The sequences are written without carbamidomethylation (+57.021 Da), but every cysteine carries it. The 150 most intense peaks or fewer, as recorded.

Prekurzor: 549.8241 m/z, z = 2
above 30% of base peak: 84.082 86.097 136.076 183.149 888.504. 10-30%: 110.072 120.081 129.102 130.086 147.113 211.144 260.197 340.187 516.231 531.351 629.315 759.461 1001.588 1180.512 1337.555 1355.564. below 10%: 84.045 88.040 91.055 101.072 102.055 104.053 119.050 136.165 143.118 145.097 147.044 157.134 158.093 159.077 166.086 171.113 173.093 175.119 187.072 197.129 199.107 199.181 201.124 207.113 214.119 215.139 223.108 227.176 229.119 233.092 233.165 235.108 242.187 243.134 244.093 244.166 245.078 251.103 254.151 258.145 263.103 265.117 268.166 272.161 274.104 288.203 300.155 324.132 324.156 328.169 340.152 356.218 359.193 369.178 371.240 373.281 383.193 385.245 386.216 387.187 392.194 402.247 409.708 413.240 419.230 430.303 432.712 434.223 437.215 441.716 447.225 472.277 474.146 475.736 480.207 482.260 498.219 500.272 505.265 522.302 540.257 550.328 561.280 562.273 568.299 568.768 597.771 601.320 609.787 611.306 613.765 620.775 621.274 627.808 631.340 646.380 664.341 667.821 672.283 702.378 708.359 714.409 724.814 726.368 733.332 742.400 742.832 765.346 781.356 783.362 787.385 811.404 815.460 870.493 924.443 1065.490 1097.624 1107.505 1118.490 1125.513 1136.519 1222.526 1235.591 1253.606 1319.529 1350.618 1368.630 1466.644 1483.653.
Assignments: y1 +K (147.113), y2 +I (260.197), y3 +I (373.281), y4 +G (430.303), y5 +T (531.351), y6 +D (646.380), y7 +L (759.461), y8 +E (888.504), y9 +I (1001.588), b2 +PI (211.144), b3 +E (340.187), b5 +LD (568.299), b7 +TG (726.368), y1-H2O (129.102), y1-NH3 (130.086), y2-H2O (242.187), y8-H2O (870.493), b7-H2O (708.359), a2 (183.149), TGI-H2O internal (254.151), TGI internal (272.161), DTG internal (274.104), IEL internal (356.218), TGII internal (385.245), LDTG internal (387.187), E-H2O immonium (84.045), K-NH3 immonium (84.082), L/I immonium (86.097), D immonium (88.040), E immonium (102.055)
Proposed sequence: PIELDTGIIK [0.99]
Modified residues: none; Molecular formula: C50H87N11O16; Error: +0.4 ppm; Backbone bonds with an ion: 9 of 9; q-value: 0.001; Source protein: Ion-translocating oxidoreductase complex subunit C (rnfC, A0A0B7GX01); Protein positions: 323-332

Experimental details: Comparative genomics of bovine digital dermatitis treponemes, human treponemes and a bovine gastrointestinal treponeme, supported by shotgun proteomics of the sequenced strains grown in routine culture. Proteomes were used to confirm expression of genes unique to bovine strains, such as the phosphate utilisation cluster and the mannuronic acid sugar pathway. Sample details: organism: Treponema phagedenis; material: cell pellet. Proteins were cut into peptides with trypsin. Instrument | Q Exactive.